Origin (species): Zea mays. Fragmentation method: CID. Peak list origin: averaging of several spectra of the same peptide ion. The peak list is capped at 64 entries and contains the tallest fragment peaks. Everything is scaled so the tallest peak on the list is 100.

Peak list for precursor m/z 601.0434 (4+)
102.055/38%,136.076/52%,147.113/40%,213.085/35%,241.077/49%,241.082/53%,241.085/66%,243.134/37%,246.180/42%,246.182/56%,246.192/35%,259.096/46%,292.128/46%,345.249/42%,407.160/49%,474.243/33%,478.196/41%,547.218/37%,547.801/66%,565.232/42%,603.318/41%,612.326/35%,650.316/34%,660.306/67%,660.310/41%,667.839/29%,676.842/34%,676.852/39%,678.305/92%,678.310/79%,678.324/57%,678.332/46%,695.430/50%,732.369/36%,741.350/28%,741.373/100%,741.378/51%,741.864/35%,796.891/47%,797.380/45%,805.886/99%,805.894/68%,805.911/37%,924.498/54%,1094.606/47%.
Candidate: AGYADSLIEEEEGLNDHNVVVK 0.99
Modifications: none
Calculated monoisotopic mass: 2400.1445 Da
Share of listed intensity explained: 67%
Stretches of unproven order: A1-Y3, A4-D5, G13-L14, N15-D16, H17-V19
Peak labels: 147.113: y1; 246.182: y2; 345.249: y3; 695.430: y6; 924.498: y8; 1094.606: y10; 547.801: y10²⁺; 612.326: y11²⁺; 676.842: y12²⁺; 741.373: y13²⁺; 805.886: y14²⁺; 292.128: b3; 478.196: b5; 565.232: b6; 678.310: b7; 603.318: y11-H2O²⁺; 667.839: y12-H2O²⁺; 732.369: y13-H2O²⁺; 796.891: y14-H2O²⁺; 797.380: y14-NH3²⁺; 547.218: b6-H2O; 660.306: b7-H2O; 650.316: a7; 241.082: int EE-H2O; 243.134: int IE; 259.096: int EE; 407.160: int GYAD; 102.055: E immonium; 136.076: Y immonium; 741.864: y13²⁺+i